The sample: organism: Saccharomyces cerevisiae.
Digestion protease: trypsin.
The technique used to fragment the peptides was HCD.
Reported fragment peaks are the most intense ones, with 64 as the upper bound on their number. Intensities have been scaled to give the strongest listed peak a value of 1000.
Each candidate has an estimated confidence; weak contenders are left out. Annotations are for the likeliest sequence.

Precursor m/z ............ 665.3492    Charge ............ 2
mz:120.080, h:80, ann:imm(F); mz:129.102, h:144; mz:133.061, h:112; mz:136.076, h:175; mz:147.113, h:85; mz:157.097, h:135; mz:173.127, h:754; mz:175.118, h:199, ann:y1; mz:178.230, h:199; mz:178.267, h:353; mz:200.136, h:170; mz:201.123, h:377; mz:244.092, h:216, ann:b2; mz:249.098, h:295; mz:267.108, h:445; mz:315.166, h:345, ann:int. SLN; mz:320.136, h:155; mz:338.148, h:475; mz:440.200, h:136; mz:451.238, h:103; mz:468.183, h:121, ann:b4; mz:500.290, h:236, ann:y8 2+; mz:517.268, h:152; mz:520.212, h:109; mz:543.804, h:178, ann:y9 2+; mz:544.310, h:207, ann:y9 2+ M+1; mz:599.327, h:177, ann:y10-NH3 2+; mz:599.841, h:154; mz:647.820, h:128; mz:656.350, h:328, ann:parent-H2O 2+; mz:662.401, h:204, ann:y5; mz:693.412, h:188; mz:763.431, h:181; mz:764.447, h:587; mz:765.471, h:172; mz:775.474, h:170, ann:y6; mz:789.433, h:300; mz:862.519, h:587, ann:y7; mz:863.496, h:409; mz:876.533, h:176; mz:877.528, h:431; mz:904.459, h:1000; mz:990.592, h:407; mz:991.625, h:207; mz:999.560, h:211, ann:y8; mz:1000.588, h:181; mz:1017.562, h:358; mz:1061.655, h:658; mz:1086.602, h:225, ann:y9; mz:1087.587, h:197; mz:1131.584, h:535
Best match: DQSHSLNLFLR [high]
Mods: none
Chemical formula: C58H92N18O18
Theoretical neutral mass: 1328.6837 Da
Error: +0.1 ppm
Termini: one end was not made by the enzyme